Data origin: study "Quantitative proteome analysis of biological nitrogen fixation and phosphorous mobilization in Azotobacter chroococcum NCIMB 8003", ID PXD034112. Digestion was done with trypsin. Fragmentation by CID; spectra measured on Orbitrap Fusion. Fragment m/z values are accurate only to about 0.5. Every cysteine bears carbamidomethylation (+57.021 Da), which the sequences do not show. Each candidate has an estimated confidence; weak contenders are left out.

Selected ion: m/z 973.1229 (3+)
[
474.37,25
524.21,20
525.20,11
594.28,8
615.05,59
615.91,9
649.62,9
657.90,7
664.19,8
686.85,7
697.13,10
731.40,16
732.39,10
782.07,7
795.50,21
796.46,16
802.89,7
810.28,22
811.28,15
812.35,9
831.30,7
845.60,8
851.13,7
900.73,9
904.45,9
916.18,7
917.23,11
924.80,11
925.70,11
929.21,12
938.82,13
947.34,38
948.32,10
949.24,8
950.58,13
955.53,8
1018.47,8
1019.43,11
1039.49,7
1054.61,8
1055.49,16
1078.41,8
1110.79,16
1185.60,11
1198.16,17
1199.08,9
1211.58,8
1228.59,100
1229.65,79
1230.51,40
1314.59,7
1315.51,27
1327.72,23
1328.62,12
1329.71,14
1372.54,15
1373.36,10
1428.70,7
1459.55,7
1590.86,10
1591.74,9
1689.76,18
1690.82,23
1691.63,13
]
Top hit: ARPYSGYENFEFEVPLAHNGDAYDR - confident, 99%
Modifications: none
Mass error: +12.5 ppm
Share of listed intensity explained: 56%
Backbone bonds with an ion: 12 of 24
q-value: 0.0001
Order not fixed by the main ion series: A1-S5, G6-Y7, E8-F10, P15-L16, N19-D21, A22-D24
Assignments: y11 (1228.59), y11 13C (1229.65), y11^2 (615.05), y8 (947.34), y8^2 (474.37), y12 (1327.72), y7 (810.28), b7 (795.50), y4 (524.21), b14 (1689.76), b12^2 (731.40), b24^2 (1372.54), y7 13C (811.28), b16^2 (950.58), y12 13C (1328.62), b10 (1185.60), b13 (1590.86), y8 13C (948.32), b13 13C (1591.74), y11-17 (1211.58), b18^2 (1054.61), y9 (1018.47), b14^2 (845.60), y12^2 (664.19), y20^3 (782.07), b11^2 (657.90)